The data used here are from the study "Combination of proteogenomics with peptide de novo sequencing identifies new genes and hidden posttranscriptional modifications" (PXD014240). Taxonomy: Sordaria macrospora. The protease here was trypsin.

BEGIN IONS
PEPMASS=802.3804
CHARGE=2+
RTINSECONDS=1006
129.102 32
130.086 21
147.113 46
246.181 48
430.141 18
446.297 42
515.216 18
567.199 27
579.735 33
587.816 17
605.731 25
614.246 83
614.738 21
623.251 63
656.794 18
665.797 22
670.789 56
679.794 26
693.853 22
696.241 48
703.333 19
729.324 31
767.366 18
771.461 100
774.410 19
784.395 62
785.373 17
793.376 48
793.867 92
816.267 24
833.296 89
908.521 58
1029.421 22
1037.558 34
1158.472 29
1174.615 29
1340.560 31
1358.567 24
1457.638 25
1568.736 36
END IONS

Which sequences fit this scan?
C(cam)GPDHEHPVESLVK (very high)

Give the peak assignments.
147.113 is y1, 246.181 is y2, 446.297 is y4, 771.461 is y7, 908.521 is y8, 1037.558 is y9, 1174.615 is y10, 587.816 is y10++, 693.853 is y12++, 430.141 is b4, 567.199 is b5, 696.241 is b6, 833.296 is b7, 1029.421 is b9, 515.216 is b9++, 1158.472 is b10, 579.735 is b10++, 623.251 is b11++, 1358.567 is b12, 679.794 is b12++, 1457.638 is b13, 729.324 is b13++, 129.102 is y1-H2O, 130.086 is y1-NH3, 614.246 is b11-H2O++, 1340.560 is b12-H2O, 670.789 is b12-H2O++, 793.376 is precursor-H2O++, 793.867 is precursor-NH3++

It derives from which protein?
allantoicase (SMACR_02497, A0A8S8ZGK0), residues 313 to 326.

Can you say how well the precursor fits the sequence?
The calculated value is m/z 802.3803, and the resulting error is +0.1 ppm.

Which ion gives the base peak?
The m/z 771.461 peak is y7, meaning the last 7 residues (PVESLVK), charge 1+.